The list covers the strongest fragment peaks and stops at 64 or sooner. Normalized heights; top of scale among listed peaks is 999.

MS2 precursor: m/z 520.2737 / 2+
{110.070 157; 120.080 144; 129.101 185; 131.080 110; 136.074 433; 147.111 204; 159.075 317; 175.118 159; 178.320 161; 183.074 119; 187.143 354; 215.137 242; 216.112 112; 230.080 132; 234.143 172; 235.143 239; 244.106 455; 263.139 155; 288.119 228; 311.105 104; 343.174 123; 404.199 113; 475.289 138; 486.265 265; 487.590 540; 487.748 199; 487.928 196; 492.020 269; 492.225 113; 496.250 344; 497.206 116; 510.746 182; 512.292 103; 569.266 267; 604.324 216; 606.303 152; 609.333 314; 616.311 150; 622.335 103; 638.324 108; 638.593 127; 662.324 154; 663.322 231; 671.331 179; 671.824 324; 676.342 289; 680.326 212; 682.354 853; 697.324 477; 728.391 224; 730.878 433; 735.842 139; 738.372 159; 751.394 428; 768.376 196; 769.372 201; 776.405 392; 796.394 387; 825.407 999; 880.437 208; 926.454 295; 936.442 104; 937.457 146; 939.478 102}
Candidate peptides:
#1 LTSELAYSR (confident)
Calculated monoisotopic mass: 1038.5346 Da; Error: -1.7 ppm; Backbone bonds with an ion: 6 of 8; Observed mass: 1038.533 Da; Order not fixed by the main ion series: A6-S8
Identified fragments:
136.074  immonium Y
175.118  y1
187.143  a2
215.137  b2
404.199  y7-H2O++
496.250  y4
609.333  y5
738.372  y6
825.407  y7
926.454  y8

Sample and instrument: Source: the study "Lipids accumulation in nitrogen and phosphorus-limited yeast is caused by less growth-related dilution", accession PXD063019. Species in the dataset: Yarrowia lipolytica and Rhodotorula toruloides. Experimental condition: strain: IFO0880; material: cells; method: label-free data-dependent acquisition, Orbitrap Fusion Lumos. Digestion of the proteins employed trypsin. Fragmentation type: HCD.